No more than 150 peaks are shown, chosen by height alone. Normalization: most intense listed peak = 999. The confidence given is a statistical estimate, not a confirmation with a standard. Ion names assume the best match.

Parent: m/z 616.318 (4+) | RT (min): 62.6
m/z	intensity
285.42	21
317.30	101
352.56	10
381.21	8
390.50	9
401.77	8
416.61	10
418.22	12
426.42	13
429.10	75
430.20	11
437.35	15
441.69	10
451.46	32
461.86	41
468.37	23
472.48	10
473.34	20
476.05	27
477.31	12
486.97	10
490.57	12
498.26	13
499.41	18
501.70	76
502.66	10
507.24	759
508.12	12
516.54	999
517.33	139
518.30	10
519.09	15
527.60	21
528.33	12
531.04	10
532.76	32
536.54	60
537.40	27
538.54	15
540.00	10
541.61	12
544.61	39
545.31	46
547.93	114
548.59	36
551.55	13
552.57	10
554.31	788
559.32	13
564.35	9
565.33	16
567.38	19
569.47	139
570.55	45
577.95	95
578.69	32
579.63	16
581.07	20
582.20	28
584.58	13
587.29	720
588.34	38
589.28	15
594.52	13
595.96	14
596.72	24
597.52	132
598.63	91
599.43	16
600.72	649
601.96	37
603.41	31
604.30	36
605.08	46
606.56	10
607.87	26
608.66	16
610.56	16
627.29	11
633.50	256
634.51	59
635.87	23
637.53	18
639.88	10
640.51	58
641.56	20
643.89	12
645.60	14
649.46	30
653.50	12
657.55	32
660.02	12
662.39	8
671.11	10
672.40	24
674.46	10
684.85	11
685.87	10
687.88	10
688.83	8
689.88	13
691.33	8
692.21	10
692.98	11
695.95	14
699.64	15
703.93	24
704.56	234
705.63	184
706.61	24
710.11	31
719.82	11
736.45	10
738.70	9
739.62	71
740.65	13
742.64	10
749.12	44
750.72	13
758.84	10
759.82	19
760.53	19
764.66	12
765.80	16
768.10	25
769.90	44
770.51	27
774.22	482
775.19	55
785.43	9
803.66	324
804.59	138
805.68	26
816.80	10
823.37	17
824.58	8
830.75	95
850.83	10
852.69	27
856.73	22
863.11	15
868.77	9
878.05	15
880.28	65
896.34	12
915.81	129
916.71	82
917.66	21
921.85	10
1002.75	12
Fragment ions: 317.30 is y5 2+ | 468.37 is b1 | 516.54 is b9 3+ | 527.60 is y9 2+ | 536.54 is y4 | 537.40 is y4 13C | 547.93 is b6 2+ | 554.31 is b10 3+ | 569.47 is a2 | 587.29 is b11 3+ | 597.52 is b2 | 633.50 is y5 | 634.51 is y5 13C | 704.56 is y6 | 774.22 is b9 2+ | 803.66 is y7 | 804.59 is y7 13C | 830.75 is b10 2+ | 880.28 is b11 2+ | 915.81 is b12 2+
Interpretation: (+304.21)-YEPERDEWHLVAPM(+15.99)LTR - 0.98
Explained intensity: 53% | Backbone bonds with an ion: 9 of 16 | Source protein: Kelch-like ECH-associated protein 1 (KEAP1, Q14145) | Taxon: Homo sapiens

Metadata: Material from Homo sapiens was analysed. Recorded for this sample: strain: Ramos; material: cells. The peptides come from proteins digested with trypsin. MS/MS fragmentation: CID. The fragment scans are low resolution (about ±0.5 m/z).